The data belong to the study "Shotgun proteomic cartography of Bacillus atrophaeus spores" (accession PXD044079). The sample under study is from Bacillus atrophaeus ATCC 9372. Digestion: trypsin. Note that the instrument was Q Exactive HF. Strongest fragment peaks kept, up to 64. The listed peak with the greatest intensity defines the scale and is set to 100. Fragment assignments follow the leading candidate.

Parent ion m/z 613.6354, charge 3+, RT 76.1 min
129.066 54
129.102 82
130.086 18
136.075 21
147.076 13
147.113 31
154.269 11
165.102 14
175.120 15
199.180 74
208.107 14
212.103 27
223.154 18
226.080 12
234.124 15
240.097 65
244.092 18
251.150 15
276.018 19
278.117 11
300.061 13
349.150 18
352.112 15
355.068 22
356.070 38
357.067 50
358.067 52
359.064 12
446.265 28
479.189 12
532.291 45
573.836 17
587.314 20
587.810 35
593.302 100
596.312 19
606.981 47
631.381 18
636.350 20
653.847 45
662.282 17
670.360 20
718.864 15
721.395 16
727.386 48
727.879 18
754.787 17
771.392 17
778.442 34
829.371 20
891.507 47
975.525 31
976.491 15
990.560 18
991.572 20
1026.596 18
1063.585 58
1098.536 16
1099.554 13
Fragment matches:
147.11: y1 +K
631.38: y5
778.44: y6 +F
446.27: y7 2+ +L
1063.59: y9 +GD
532.29: y9 2+
596.31: y10 2+ +Q
129.10: y1-H2O
130.09: y1-NH3
587.31: y10-H2O 2+
587.81: y10-NH3 2+
240.10: b2-H2O
Possible peptides:
  EQENFQGDLFKENIK, probability 90%
Mods: none
Theoretical neutral mass: 1837.8846 Da
Error: -0.1 ppm
Explained intensity: 28%
Bond coverage: 6 of 14
Measured neutral mass: 1837.884 Da
Order taken from the database: E1-F5, G7-D8, K11-I14